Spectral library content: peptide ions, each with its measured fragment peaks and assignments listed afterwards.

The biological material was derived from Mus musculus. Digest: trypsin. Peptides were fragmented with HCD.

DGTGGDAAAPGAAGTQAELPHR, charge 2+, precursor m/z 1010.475
175.119, 2.92 <y1>
216.680, 2.39
301.113, 1.29 <internal-GGDA>
313.112, 1.25 <b4-H2O>
331.123, 1.85 <b4>
370.134, 1.70 <b5-H2O>
372.149, 2.23
388.146, 2.20 <b5>
398.166, 1.17
409.230, 17.27 <y3>
441.171, 1.34
443.188, 1.40
455.188, 1.22
459.184, 1.22
467.149, 2.37
485.159, 4.83 <b6-H2O>
503.170, 3.21 <b6>
511.179, 1.62
512.212, 1.98
522.315, 5.27 <y4>
529.188, 3.25
530.216, 1.29
538.185, 1.98
556.198, 7.67 <b7-H2O>
574.208, 5.29 <b7>
582.216, 1.64
583.230, 1.24
600.222, 3.71
601.241, 1.18
609.224, 4.08
617.248, 1.31 <a8>
627.236, 12.90 <b8-H2O>
645.245, 10.94 <b8>
651.351, 2.19 <y5>
652.839, 9.52 <y13 2+>
654.248, 1.50
670.280, 1.24
671.260, 2.26
680.260, 5.19
688.368, 3.25
698.272, 13.11 <b9-H2O>
716.282, 13.26 <b9>
722.390, 2.42 <y6>
783.368, 1.97
850.457, 2.47 <y7>
873.923, 1.56 <y19 2+>
896.443, 2.58
902.382, 1.54
946.436, 1.32
951.497, 2.00 <y8>
992.446, 2.19
1001.471, 2.39 <precursor-H2O 2+>
1002.461, 1.99
1008.519, 8.72 <y9>
1079.559, 8.42 <y10>
1130.557, 1.20
1150.590, 2.29 <y11>
1207.627, 4.13 <y12>
1286.657, 1.83 <y13-H2O>
1287.650, 3.00 <y13-NH3>
1304.670, 100.00 <y13>
1375.708, 20.03 <y14>
1446.745, 8.47 <y15>
1517.777, 2.89 <y16>
Reliability: near certain, 99%